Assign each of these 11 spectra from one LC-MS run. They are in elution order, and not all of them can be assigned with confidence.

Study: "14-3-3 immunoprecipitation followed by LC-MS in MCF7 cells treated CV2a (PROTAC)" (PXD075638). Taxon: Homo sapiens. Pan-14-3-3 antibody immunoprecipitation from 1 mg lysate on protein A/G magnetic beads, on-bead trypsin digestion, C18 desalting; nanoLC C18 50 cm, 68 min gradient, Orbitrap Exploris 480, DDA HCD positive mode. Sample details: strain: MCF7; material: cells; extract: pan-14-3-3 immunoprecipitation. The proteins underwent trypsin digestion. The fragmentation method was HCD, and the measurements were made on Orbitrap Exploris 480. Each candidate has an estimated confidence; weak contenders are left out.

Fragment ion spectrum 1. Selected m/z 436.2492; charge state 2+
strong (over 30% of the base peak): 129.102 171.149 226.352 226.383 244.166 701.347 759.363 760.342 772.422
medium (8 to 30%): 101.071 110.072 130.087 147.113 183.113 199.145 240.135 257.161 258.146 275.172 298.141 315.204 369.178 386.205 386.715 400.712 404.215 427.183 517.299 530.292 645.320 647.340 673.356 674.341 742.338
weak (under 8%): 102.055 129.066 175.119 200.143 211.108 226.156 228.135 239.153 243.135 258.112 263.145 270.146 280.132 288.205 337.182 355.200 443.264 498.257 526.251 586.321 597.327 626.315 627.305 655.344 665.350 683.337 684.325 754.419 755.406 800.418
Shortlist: {"VVSS(-h2o)IEQK": "75%", "VVS(-h2o)SIEQK": "10%"}
Same sequence; the site is what is uncertain.
Taxon: Homo sapiens
Peak assignments, assuming the first: 147.113 -> y1, 275.172 -> y2, 404.215 -> y3, 517.299 -> y4, 586.321 -> y5, 673.356 -> y6, 337.182 -> y6++, 772.422 -> y7, 386.715 -> y7++, 199.145 -> b2, 355.200 -> b4, 597.327 -> b6, 129.102 -> y1-H2O, 130.087 -> y1-NH3, 257.161 -> y2-H2O, 258.146 -> y2-NH3, 386.205 -> y3-H2O, 655.344 -> y6-H2O, 754.419 -> y7-H2O, 171.149 -> a2, 270.146 -> int(SS(-h2o)I), 101.071 -> immonium Q, 102.055 -> immonium E

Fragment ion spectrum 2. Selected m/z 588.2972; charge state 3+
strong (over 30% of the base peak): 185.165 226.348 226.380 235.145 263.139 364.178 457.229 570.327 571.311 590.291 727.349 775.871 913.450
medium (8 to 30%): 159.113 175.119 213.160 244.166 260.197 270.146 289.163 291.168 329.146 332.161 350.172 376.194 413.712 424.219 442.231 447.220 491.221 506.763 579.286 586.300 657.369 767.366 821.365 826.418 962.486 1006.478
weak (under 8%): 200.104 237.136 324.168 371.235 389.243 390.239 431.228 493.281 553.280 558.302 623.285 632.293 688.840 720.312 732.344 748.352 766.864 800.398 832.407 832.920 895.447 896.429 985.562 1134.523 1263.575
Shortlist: {"VISSIEQK(cam)TSADGNEK": "90%"}
Modifications: carbamidomethylation on K8; Taxon: Homo sapiens
Peak assignments: 447.220 -> y4, 720.312 -> y7, 821.365 -> y8, 1006.478 -> y9, 1134.523 -> y10, 1263.575 -> y11, 632.293 -> y11++, 688.840 -> y12++, 732.344 -> y13++, 775.871 -> y14++, 832.407 -> y15++, 213.160 -> b2, 623.285 -> y11-H2O++, 766.864 -> y14-H2O++, 767.366 -> y14-NH3++, 185.165 -> a2

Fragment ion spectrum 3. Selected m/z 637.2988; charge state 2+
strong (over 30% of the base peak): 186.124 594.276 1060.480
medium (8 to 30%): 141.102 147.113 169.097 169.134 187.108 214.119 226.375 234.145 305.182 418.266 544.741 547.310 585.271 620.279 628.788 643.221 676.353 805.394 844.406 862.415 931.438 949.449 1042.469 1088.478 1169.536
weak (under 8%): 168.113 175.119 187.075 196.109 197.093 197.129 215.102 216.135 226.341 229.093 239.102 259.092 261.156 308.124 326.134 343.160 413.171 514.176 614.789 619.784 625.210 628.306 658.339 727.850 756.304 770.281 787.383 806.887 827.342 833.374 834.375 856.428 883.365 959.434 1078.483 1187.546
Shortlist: {"NVES(-h2o)GEEELASK": "65%", "NVE(-h2o)SGEEELASK": "20%"}
Same sequence; the site is what is uncertain.
Taxon: Homo sapiens
Peak assignments, assuming the first: 147.113 -> y1, 234.145 -> y2, 305.182 -> y3, 418.266 -> y4, 547.310 -> y5, 676.353 -> y6, 805.394 -> y7, 862.415 -> y8, 931.438 -> y9, 1060.480 -> y10, 214.119 -> b2, 343.160 -> b3, 216.135 -> y2-H2O, 658.339 -> y6-H2O, 787.383 -> y7-H2O, 844.406 -> y8-H2O, 1042.469 -> y10-H2O, 196.109 -> b2-H2O, 197.093 -> b2-NH3, 326.134 -> b3-NH3, 186.124 -> a2, 628.788 -> prec-NH3++, 259.092 -> int(EE)

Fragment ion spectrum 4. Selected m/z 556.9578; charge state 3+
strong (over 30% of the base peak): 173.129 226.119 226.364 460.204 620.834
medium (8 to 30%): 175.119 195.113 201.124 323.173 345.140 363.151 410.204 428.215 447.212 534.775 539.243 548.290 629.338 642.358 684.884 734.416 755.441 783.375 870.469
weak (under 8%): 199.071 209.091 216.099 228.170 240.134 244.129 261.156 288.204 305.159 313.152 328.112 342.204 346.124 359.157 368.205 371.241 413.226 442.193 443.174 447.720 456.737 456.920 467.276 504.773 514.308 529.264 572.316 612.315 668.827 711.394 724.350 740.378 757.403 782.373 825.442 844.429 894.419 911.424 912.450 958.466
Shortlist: {"PNRVPFNSQGSNPVR": "90%"}
Modifications: none; Taxon: Homo sapiens
Peak assignments: 175.119 -> y1, 371.241 -> y3, 572.316 -> y5, 629.338 -> y6, 757.403 -> y7, 844.429 -> y8, 958.466 -> y9, 368.205 -> b3, 467.276 -> b4, 711.394 -> b6, 825.442 -> b7, 413.226 -> b7++, 456.737 -> b8++, 612.315 -> y6-NH3, 740.378 -> y7-NH3

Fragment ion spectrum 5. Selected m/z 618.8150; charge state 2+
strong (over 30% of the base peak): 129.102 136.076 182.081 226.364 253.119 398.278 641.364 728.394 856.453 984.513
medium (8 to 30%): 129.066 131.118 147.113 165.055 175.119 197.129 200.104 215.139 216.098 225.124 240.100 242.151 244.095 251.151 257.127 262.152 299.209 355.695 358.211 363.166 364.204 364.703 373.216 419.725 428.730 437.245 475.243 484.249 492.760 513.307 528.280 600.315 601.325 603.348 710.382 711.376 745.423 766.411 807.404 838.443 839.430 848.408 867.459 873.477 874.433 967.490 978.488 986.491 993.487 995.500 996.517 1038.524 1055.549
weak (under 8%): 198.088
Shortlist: {"KGIVDQSQQAY": "99%"}
Modifications: none; Taxon: Homo sapiens
Peak assignments: 182.081 -> y1, 253.119 -> y2, 299.209 -> b3, 398.278 -> b4, 513.307 -> b5, 641.364 -> b6, 728.394 -> b7, 364.703 -> b7++, 856.453 -> b8, 428.730 -> b8++, 984.513 -> b9, 492.760 -> b9++, 1055.549 -> b10, 528.280 -> b10++, 363.166 -> y3-H2O, 710.382 -> b7-H2O, 711.376 -> b7-NH3, 355.695 -> b7-H2O++, 838.443 -> b8-H2O, 839.430 -> b8-NH3, 419.725 -> b8-H2O++, 967.490 -> b9-NH3, 484.249 -> b9-NH3++, 1038.524 -> b10-NH3, 198.088 -> int(QS-H2O), 200.104 -> int(QA), 216.098 -> int(QS), 244.095 -> int(DQ), 257.127 -> int(QQ), 136.076 -> immonium Y

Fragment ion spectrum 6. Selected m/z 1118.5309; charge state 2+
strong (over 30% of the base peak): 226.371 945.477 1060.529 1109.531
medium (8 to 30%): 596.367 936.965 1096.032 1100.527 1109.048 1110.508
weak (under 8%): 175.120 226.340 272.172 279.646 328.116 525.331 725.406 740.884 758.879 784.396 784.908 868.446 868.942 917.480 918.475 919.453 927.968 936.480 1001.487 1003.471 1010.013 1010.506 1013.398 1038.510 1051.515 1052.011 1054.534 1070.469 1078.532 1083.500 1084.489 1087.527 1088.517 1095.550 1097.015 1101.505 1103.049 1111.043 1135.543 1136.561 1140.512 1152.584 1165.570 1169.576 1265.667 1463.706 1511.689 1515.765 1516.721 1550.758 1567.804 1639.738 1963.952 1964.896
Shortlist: {"DTEPGPASGGTLGPSGEEAPRPR with an M+1 precursor": "99%"}
Modifications: none; Taxon: Homo sapiens
Peak assignments: 175.120 -> y1, 272.172 -> y2, 525.331 -> y4, 596.367 -> y5, 725.406 -> y6, 1095.550 -> y10, 1152.584 -> y11, 1265.667 -> y12, 740.884 -> y15++, 1567.804 -> y16, 784.396 -> y16++, 868.446 -> y18++, 945.477 -> y20++, 1010.013 -> y21++, 1060.529 -> y22++, 1083.500 -> b12, 1140.512 -> b13, 1639.738 -> b18, 1078.532 -> y10-NH3, 1135.543 -> y11-NH3, 1463.706 -> y15-NH3, 1550.758 -> y16-NH3, 936.480 -> y20-H2O++, 936.965 -> y20-NH3++, 1001.487 -> y21-NH3++, 1051.515 -> y22-H2O++, 1052.011 -> y22-NH3++, 328.116 -> b3-H2O, 1109.048 -> prec-H2O++, 1109.531 -> prec-NH3++, 868.942 -> y18++ iso1, 1010.506 -> y21++ iso1

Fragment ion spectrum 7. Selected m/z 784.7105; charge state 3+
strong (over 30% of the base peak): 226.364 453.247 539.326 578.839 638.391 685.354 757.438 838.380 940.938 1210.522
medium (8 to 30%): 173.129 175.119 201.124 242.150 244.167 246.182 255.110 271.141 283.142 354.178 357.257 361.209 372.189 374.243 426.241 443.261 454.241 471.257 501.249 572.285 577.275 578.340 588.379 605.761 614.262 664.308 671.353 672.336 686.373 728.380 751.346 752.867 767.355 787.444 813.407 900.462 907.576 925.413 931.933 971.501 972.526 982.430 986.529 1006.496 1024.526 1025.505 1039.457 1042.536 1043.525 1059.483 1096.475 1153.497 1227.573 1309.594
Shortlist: {"VGNTVPFGAGAAVGGGGGSSSSSEDVK with an M+1 precursor": "99%"}
Modifications: none; Taxon: Homo sapiens
Peak assignments: 246.182 -> y2, 361.209 -> y3, 664.308 -> y6, 751.346 -> y7, 838.380 -> y8, 925.413 -> y9, 982.430 -> y10, 1039.457 -> y11, 1096.475 -> y12, 1153.497 -> y13, 1210.522 -> y14, 605.761 -> y14++, 1309.594 -> y15, 940.938 -> y22++, 271.141 -> b3, 372.189 -> b4, 471.257 -> b5, 900.462 -> b10, 971.501 -> b11, 1042.536 -> b12, 931.933 -> y22-H2O++, 354.178 -> b4-H2O, 453.247 -> b5-H2O, 1024.526 -> b12-H2O, 1025.505 -> b12-NH3, 443.261 -> a5, 173.129 -> int(TV-CO), 201.124 -> int(TV), 242.150 -> int(AAV), 501.249 -> int(PFGAGA)

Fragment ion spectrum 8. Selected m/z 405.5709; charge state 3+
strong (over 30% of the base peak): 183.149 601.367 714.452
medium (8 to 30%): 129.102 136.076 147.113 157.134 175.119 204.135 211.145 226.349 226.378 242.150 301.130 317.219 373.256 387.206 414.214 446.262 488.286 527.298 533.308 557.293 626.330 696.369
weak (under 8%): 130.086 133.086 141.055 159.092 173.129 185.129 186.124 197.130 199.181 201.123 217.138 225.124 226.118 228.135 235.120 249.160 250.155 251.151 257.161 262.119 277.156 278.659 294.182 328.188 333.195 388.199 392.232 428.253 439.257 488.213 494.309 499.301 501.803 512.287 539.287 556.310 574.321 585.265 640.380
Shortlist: {"YHLLLQELGK with an M+1 precursor": "99%"}
Modifications: none; Taxon: Homo sapiens
Peak assignments: 147.113 -> y1, 204.135 -> y2, 317.219 -> y3, 446.262 -> y4, 574.321 -> y5, 301.130 -> b2, 414.214 -> b3, 527.298 -> b4, 640.380 -> b5, 129.102 -> y1-H2O, 130.086 -> y1-NH3, 186.124 -> y2-H2O, 428.253 -> y4-H2O, 556.310 -> y5-H2O, 557.293 -> y5-NH3, 278.659 -> y5-H2O++, 392.232 -> y7-NH3++, 499.301 -> a4, 136.076 -> immonium Y

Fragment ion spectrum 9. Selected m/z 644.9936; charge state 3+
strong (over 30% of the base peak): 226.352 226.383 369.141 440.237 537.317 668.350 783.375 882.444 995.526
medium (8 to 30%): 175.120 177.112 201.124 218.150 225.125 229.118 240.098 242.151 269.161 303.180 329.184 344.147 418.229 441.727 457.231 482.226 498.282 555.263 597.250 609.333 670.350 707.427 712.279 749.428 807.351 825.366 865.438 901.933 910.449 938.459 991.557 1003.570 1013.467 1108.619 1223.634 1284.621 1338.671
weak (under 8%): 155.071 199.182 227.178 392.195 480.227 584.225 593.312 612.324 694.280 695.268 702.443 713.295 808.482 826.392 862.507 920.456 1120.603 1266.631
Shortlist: {"LQQ(-nh3)ELDDLLVDLDHQR": "65%", "LQ(-nh3)QELDDLLVDLDHQR": "5%"}
Same sequence; the site is what is uncertain.
Peak assignments, assuming the first: 175.120 -> y1, 303.180 -> y2, 440.237 -> y3, 555.263 -> y4, 668.350 -> y5, 783.375 -> y6, 392.195 -> y6++, 882.444 -> y7, 441.727 -> y7++, 995.526 -> y8, 1108.619 -> y9, 1223.634 -> y10, 612.324 -> y10++, 1338.671 -> y11, 910.449 -> y15++, 242.151 -> b2, 482.226 -> b4, 825.366 -> b7, 938.459 -> b8, 901.933 -> y15-NH3++, 225.125 -> b2-NH3, 807.351 -> b7-H2O, 199.182 -> int(LL-CO), 201.124 -> int(LD-CO), 227.178 -> int(LL), 229.118 -> int(LD), 240.098 -> int(QQ(-nh3)), 344.147 -> int(LDD), 369.141 -> int(QQ(-nh3)E), 457.231 -> int(LDDL)

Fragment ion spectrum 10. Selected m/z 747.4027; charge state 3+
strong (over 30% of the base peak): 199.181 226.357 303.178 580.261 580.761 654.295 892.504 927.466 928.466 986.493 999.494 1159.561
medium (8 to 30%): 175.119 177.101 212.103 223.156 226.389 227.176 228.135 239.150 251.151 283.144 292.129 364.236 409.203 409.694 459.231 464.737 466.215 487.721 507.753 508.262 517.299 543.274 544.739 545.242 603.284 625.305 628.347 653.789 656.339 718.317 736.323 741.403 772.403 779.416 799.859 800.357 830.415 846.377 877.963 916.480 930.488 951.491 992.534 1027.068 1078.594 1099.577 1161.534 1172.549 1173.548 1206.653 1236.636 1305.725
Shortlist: {"QKEQSPHVVQSVISLIMGMK with an M+1 precursor": "70%"}
Peak assignments: 466.215 -> y4, 779.416 -> y7, 892.504 -> y8, 1078.594 -> y10, 1206.653 -> y11, 1305.725 -> y12, 239.150 -> b2-H2O, 409.203 -> b7-H2O++, 409.694 -> b7-NH3++, 459.231 -> b8-NH3++, 508.262 -> b9-H2O++, 741.403 -> prec-NH3+++

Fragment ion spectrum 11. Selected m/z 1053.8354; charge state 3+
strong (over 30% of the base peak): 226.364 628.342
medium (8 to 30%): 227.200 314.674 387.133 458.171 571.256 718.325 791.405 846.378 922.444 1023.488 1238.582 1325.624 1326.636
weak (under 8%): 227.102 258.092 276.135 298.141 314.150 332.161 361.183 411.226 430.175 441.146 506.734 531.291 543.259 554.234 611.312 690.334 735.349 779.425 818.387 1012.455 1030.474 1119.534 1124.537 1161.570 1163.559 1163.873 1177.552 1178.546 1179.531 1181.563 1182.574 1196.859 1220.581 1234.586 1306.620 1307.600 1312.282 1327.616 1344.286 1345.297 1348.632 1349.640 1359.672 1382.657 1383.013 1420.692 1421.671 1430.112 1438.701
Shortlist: {"C(cam)PEAIFQPSFLGIESSGIHETTFN(deam)SIM(ox)K with an M+2 precursor": "75%"}
Peak assignments: 1220.581 -> y22++, 258.092 -> b2, 387.133 -> b3, 458.171 -> b4, 571.256 -> b5, 718.325 -> b6, 846.378 -> b7, 1030.474 -> b9, 1177.552 -> b10, 1012.455 -> b9-H2O, 430.175 -> a4, 543.259 -> a5, 690.334 -> a6, 818.387 -> a7, 1178.546 -> b10 iso1